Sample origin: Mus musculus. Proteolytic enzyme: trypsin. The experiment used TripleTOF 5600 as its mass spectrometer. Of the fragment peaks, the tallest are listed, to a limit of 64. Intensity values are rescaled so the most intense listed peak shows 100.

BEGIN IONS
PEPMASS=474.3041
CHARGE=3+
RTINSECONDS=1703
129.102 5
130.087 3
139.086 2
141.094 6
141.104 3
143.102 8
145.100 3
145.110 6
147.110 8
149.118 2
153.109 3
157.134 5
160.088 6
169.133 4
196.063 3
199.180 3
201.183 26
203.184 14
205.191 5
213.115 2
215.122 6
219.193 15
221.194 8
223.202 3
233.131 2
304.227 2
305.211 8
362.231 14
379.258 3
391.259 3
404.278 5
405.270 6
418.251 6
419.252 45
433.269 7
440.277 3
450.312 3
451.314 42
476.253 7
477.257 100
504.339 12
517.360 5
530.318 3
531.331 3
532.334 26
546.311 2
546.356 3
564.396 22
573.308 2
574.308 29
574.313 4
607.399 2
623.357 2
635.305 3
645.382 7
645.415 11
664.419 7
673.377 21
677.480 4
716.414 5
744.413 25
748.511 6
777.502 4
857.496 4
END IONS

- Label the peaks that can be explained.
  - 305.211: tag ion
- 362.231: b1
- 451.314: y1
- 477.257: b2
- 546.311: a3
- 564.396: y2
- 574.313: b3
- 645.382: a4
- 673.377: b4
- 677.480: y3
- 716.414: a5
- 744.413: b5
- 748.511: y4
- 857.496: b6

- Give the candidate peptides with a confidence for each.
  (itraq8)-GDPVAILK(itraq8)
Estimated confidence: 0.90
Alternative assignments: none

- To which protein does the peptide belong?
  Ribosome-binding protein 1 (Rrbp1, Q99PL5), residues 895 to 902.

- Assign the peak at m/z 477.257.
  At m/z 477.257 the ion is b2, which denotes the first 2 residues (GD), charge 1+.

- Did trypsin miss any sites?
  No.

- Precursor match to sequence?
  The computed m/z is 474.3043; the error is therefore -0.4 ppm.